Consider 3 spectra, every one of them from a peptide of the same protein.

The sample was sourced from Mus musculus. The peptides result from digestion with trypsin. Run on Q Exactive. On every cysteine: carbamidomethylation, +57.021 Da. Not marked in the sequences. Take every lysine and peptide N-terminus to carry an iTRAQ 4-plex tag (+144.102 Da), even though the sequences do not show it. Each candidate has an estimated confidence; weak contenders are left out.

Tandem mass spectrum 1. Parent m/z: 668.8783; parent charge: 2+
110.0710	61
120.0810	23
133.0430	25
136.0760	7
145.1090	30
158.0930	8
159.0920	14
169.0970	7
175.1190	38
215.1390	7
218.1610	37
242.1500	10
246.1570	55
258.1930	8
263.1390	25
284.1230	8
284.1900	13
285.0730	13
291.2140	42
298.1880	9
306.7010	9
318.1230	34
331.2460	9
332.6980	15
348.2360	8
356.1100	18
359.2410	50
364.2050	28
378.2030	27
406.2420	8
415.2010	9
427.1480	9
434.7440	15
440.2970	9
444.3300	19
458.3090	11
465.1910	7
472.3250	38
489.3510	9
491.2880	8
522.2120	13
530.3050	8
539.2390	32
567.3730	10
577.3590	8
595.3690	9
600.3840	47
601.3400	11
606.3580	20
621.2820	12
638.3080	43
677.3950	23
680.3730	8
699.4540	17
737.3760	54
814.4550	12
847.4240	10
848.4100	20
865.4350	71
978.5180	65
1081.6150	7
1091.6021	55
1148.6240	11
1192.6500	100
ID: TLLQVVGFCR - almost certain
Interpreted peaks: F immonium at 120.0810 | C(cam) immonium at 133.0430 | cleaved tag at 145.1090 | y(1)-NH3 at 158.0930 | y(1) at 175.1190 | a(1) at 218.1610 | int. LQ at 242.1500 | b(1) at 246.1570 | y(2)-NH3 at 318.1230 | a(2) at 331.2460 | b(2) at 359.2410 | a(3) at 444.3300 | y(3)-NH3 at 465.1910 | b(3) at 472.3250 | y(4)-NH3 at 522.2120 | y(4) at 539.2390 | b(4) at 600.3840 | y(5)-NH3 at 621.2820 | y(5) at 638.3080 | b(5) at 699.4540 | y(6) at 737.3760 | y(7)-NH3 at 848.4100 | y(7) at 865.4350 | y(8) at 978.5180 | y(9) at 1091.6021

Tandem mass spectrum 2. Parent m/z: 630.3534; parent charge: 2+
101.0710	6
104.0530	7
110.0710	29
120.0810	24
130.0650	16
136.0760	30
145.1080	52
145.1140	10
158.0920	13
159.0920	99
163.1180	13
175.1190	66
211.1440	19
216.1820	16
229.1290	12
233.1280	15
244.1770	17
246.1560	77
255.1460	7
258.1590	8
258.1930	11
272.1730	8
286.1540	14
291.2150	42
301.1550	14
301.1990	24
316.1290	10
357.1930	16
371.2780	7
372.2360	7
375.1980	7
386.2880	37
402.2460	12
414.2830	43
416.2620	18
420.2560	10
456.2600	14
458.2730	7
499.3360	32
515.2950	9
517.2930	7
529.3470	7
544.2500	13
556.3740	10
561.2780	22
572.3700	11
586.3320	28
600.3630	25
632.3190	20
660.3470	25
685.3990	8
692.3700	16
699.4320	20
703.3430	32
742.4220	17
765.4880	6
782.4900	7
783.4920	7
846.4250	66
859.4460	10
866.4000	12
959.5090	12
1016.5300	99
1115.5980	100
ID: VGIWVWEAR - almost certain
Interpreted peaks: cleaved tag at 145.1080 | y(1)-NH3 at 158.0920 | W immonium at 159.0920 | y(1) at 175.1190 | a(1) at 216.1820 | y(2)-NH3 at 229.1290 | b(1) at 244.1770 | y(2) at 246.1560 | int. WV-CO at 258.1590 | int. WV at 286.1540 | b(2) at 301.1990 | int. WE at 316.1290 | int. GIW at 357.1930 | y(3) at 375.1980 | a(3) at 386.2880 | b(3) at 414.2830 | int. GIWV at 456.2600 | y(4)-NH3 at 544.2500 | y(4) at 561.2780 | a(4) at 572.3700 | b(4) at 600.3630 | y(5) at 660.3470 | b(5) at 699.4320 | y(6) at 846.4250 | y(7) at 959.5090 | y(8) at 1016.5300

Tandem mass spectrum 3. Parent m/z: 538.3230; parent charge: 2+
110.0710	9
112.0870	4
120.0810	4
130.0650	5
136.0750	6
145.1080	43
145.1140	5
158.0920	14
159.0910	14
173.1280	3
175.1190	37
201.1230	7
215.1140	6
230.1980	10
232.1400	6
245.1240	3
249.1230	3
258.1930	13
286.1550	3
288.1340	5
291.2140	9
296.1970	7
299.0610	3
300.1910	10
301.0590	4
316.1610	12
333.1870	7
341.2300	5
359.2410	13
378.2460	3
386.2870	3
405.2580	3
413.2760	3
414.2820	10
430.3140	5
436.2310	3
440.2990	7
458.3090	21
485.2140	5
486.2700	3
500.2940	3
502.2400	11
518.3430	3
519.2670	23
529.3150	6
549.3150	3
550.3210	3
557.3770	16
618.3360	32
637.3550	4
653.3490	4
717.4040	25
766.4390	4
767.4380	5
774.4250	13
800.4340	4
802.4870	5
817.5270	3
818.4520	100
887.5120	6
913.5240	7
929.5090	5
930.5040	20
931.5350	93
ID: ITVVWTGR - almost certain
Interpreted peaks: R-NH3 immonium at 112.0870 | cleaved tag at 145.1080 | y(1)-NH3 at 158.0920 | W immonium at 159.0910 | int. TV-CO at 173.1280 | y(1) at 175.1190 | int. TV at 201.1230 | y(2)-NH3 at 215.1140 | a(1) at 230.1980 | y(2) at 232.1400 | b(1) at 258.1930 | int. VW at 286.1550 | int. WT at 288.1340 | int. TVV at 300.1910 | y(3)-NH3 at 316.1610 | y(3) at 333.1870 | b(2)-H2O at 341.2300 | b(2) at 359.2410 | a(3) at 430.3140 | b(3)-H2O at 440.2990 | b(3) at 458.3090 | int. TVVW at 486.2700 | y(4)-NH3 at 502.2400 | y(4) at 519.2670 | p-H2O++ at 529.3150 | b(4) at 557.3770 | y(5) at 618.3360 | y(6) at 717.4040 | y(7)-H2O at 800.4340 | y(7) at 818.4520

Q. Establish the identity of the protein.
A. Cilia- and flagella-associated protein 65 (Cfap65, Q3V0B4).